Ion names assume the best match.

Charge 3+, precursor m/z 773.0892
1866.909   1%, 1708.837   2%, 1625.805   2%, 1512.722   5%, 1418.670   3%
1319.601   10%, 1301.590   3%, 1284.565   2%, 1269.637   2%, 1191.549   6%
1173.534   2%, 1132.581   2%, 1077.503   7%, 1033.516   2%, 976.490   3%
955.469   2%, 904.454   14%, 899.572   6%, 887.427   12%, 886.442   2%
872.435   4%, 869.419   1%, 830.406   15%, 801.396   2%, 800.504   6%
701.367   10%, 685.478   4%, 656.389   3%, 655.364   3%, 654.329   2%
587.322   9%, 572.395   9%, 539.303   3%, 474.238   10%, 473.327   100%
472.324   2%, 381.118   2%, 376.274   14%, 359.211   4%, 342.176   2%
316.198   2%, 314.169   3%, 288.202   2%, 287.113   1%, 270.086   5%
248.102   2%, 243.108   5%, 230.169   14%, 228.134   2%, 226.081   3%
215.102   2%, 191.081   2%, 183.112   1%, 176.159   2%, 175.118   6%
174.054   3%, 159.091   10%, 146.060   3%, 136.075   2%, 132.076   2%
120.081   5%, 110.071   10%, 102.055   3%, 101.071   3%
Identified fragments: 376.274 y1 +K(tmt) | 473.327 y2 +P | 572.395 y3 +V | 685.478 y4 +L | 800.504 y5 +D | 899.572 y6 +V | 359.211 b1 +(tmt)-E | 474.238 b2 +D | 587.322 b3 +I | 701.367 b4 +N | 830.406 b5 +E | 887.427 b6 +G | 1077.503 b7 +W(kyn) | 1191.549 b8 +N | 1319.601 b9 +Q | 1418.670 b10 +V | 869.419 b6-H2O | 1173.534 b8-H2O | 1301.590 b9-H2O | 215.102 int VD | 228.134 int IN | 243.108 int NQ | 248.102 int GW(kyn) | 314.169 int VVD | 342.176 int NQV | 101.071 Imm-Q | 102.055 Imm-E | 159.091 Imm-W | 230.169 intact tag
Leading candidate: (tmt)-EDINEGW(kyn)NQVVDLVPK(tmt) [high]
Modifications: a TMT 6/10/11-plex tag on the N-terminus, oxidation to kynurenine on W7 and a TMT 6/10/11-plex tag on K16
Theoretical neutral mass: 2316.2367 Da
Precursor error: +3.9 ppm
Explained intensity: 71%
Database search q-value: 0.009
From protein: Alpha-actinin (alpha-actinin, I2G9C5)
Location: 295-310

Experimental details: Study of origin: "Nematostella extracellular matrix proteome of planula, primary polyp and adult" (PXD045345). Sample source (organism): Nematostella vectensis. The study defines the extracellular matrix proteome (matrisome) of the sea anemone Nematostella vectensis and how it changes across life stages. Decellularized mesoglea from planula larvae (3 dpf), primary polyps (10 dpf) and adults was analysed in biological triplicates by TMT9plex quantitative proteomics with high pH fractionation. Recorded for this sample: material: decellularized mesoglea (extracellular matrix). Digested with trypsin. Mass spectrometer: Q Exactive.